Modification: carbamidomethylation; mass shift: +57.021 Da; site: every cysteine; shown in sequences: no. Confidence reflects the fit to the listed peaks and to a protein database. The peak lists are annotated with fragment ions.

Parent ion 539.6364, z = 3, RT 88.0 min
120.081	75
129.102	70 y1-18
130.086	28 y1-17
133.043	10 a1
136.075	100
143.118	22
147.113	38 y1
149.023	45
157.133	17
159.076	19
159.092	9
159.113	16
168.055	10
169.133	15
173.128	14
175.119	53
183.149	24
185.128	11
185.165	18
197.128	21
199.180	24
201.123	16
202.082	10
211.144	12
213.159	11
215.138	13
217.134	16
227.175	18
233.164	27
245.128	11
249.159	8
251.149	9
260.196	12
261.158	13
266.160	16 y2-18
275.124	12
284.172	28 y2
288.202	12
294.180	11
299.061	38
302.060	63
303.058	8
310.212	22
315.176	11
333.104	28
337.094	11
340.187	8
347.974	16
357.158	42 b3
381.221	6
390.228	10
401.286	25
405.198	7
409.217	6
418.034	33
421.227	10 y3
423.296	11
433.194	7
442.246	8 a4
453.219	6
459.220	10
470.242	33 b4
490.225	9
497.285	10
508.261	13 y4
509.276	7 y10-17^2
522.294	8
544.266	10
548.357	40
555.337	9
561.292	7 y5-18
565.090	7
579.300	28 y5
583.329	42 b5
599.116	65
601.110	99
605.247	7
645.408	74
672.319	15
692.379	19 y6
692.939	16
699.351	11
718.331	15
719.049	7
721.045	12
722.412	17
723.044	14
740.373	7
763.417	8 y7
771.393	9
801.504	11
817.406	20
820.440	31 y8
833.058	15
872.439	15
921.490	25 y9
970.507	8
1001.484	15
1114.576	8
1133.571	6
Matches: {"CPVLLITGALASHHK": "99%"}
Share of listed intensity explained: 23% | Backbone bonds with an ion: 12 of 14 | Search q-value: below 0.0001 | Source protein: Ndr family, putative (A0A3Q0KBB7) | Taxon: Schistosoma mansoni

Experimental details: The specimen is from Schistosoma mansoni. Conditions of this sample: material: male head; time: adult, 45 days after mouse infection; sex: male. The digestion used trypsin.